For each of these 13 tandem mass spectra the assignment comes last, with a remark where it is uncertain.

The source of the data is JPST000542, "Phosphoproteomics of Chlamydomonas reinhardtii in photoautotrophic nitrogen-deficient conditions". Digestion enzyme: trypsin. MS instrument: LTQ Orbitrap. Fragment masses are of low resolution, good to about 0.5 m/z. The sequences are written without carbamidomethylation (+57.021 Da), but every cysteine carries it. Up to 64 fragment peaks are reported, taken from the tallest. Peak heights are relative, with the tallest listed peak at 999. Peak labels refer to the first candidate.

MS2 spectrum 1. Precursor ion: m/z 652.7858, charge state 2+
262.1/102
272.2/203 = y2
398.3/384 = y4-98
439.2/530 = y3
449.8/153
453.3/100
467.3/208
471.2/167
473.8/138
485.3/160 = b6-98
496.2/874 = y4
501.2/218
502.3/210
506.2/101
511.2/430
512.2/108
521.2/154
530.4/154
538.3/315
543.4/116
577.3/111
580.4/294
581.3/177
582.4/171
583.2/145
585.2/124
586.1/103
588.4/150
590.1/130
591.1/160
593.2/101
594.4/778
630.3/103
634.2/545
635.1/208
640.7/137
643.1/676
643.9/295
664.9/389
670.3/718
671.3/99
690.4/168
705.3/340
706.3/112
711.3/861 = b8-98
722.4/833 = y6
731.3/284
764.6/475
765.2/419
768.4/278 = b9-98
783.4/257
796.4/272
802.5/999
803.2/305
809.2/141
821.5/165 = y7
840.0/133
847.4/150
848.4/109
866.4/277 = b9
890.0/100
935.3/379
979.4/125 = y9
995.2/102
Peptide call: S[+79.9663]ASSAVLLGS[+79.9663]PR [0.80] / SAS[+79.9663]SAVLLGS[+79.9663]PR [0.10] / SASS[+79.9663]AVLLGS[+79.9663]PR [0.10]
The peaks do not settle the modification site.

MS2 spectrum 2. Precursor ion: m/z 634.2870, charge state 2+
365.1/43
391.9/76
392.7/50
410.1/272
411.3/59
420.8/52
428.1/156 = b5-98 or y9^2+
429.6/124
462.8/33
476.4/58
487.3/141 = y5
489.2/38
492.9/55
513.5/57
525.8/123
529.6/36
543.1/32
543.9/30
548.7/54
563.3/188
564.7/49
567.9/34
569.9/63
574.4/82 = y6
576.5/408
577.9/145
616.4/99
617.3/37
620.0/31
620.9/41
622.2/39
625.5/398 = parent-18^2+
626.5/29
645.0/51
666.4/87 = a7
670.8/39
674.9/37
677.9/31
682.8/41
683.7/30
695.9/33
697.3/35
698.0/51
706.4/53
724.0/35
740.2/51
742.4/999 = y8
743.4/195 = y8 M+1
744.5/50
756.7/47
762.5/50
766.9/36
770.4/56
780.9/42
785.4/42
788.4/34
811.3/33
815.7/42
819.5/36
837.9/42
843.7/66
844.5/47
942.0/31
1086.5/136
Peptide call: GSTS[+79.9663]LPASPSAGR [0.25] / GST[+79.9663]SLPASPSAGR [0.05]
The peaks do not settle the modification site.

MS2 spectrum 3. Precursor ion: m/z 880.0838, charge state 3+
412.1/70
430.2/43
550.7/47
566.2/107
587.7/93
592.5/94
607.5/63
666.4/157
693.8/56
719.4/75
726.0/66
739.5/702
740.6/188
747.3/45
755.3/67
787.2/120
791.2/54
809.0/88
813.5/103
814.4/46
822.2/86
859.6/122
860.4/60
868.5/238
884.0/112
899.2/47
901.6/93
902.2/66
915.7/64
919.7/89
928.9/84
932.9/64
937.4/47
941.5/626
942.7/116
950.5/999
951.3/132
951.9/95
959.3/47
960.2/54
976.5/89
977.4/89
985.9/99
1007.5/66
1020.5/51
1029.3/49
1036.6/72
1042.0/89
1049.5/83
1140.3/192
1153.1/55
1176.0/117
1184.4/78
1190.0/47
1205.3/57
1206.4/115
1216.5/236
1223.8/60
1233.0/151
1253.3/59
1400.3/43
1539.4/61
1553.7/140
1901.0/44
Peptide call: unknown

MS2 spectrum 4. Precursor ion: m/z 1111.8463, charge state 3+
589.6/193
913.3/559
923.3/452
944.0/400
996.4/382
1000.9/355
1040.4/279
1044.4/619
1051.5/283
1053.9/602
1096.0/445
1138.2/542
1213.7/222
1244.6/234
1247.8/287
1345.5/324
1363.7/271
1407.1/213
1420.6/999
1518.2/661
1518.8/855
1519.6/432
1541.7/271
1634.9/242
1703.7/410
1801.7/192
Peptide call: none found

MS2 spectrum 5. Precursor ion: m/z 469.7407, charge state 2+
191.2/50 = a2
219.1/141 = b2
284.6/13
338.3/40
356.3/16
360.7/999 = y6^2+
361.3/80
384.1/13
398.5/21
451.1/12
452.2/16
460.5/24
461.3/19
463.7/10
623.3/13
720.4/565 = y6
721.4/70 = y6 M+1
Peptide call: AFPDAYVR [0.60]

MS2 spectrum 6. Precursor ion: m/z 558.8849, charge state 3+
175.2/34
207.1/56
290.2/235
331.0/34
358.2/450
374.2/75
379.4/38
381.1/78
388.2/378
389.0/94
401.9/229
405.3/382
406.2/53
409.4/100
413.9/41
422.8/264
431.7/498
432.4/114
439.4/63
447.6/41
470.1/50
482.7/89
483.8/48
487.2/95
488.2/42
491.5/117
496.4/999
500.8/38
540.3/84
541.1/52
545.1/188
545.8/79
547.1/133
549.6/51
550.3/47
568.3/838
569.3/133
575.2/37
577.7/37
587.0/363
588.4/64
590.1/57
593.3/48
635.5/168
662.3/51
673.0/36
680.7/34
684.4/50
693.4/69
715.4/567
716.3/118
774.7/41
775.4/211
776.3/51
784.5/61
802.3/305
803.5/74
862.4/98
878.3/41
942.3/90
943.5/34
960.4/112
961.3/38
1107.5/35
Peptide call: no peptide assigned

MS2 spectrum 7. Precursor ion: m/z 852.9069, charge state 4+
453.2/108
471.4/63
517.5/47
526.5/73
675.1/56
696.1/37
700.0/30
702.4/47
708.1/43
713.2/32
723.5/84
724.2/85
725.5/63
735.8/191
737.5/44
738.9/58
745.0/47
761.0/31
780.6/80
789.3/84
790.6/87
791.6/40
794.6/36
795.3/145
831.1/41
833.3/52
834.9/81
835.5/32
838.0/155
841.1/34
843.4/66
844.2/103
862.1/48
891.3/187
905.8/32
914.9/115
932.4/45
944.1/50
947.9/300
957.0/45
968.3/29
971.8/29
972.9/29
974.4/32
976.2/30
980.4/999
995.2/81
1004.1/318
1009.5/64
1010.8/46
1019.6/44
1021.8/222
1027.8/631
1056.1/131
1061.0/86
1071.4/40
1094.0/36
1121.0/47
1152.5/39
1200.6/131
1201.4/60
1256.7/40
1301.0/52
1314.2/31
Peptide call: unknown

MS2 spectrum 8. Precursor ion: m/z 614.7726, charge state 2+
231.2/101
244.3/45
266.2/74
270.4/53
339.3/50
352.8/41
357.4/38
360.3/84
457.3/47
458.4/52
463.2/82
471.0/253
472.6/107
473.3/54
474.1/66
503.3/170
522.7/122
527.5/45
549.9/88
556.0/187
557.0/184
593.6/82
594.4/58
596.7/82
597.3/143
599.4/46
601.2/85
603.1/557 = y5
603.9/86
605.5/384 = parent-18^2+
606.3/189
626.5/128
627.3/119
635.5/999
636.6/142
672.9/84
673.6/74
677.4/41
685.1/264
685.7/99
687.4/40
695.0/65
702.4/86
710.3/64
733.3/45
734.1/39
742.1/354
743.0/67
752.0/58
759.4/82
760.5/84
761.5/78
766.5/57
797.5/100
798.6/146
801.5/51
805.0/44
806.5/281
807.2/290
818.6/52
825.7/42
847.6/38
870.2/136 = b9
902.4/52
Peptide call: TAAGS[+79.9663]GTPM[+15.9949]ALR [0.25] / T[+79.9663]AAGSGTPM[+15.9949]ALR [0.10]
The peaks do not settle the modification site.

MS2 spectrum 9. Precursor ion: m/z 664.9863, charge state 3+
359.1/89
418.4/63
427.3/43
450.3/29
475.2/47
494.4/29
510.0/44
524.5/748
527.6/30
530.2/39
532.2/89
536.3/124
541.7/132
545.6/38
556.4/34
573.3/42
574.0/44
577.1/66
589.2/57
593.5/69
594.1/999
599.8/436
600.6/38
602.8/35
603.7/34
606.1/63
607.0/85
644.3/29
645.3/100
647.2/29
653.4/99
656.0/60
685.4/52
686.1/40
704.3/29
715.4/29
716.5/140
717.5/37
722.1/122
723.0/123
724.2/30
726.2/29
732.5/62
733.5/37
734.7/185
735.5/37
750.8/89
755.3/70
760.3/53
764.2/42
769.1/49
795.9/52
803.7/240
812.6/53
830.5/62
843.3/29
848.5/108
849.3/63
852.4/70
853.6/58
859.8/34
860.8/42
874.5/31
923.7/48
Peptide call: unassigned

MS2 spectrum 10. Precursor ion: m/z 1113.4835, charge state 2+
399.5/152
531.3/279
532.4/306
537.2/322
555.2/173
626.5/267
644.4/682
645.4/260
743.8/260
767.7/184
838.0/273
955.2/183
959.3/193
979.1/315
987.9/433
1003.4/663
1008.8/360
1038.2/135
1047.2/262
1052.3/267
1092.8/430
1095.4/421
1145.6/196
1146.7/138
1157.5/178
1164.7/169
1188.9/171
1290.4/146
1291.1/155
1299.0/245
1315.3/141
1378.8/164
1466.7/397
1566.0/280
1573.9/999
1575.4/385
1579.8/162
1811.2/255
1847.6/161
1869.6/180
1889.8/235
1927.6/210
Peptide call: unassigned

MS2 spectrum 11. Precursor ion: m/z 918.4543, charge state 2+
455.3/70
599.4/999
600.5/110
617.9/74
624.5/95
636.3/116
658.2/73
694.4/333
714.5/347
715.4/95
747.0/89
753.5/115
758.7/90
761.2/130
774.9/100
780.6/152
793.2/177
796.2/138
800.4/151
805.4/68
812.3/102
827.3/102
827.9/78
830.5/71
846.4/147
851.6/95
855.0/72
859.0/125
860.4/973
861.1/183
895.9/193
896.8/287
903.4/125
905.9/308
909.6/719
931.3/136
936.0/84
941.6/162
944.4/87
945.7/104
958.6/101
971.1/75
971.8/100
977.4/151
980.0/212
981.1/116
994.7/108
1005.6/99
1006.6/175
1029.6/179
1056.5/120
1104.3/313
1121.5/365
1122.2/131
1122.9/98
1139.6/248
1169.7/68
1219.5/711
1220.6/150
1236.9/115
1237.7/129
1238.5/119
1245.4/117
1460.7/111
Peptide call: none found

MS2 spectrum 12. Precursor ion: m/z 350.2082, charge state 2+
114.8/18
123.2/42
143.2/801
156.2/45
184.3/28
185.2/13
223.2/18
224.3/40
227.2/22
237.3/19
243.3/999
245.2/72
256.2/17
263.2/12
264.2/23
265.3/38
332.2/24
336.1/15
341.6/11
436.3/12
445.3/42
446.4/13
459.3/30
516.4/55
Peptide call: no peptide assigned

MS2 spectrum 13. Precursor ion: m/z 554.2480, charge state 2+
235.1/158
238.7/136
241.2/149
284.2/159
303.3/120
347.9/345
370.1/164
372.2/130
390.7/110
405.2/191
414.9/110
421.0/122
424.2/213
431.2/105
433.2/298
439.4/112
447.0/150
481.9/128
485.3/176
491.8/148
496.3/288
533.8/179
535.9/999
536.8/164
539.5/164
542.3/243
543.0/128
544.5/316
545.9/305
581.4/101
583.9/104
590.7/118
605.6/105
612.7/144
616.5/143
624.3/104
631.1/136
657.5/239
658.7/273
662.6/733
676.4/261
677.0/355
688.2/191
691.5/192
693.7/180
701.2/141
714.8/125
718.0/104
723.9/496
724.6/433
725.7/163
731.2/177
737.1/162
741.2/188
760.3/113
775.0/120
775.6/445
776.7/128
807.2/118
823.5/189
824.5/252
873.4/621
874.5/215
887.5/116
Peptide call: not identified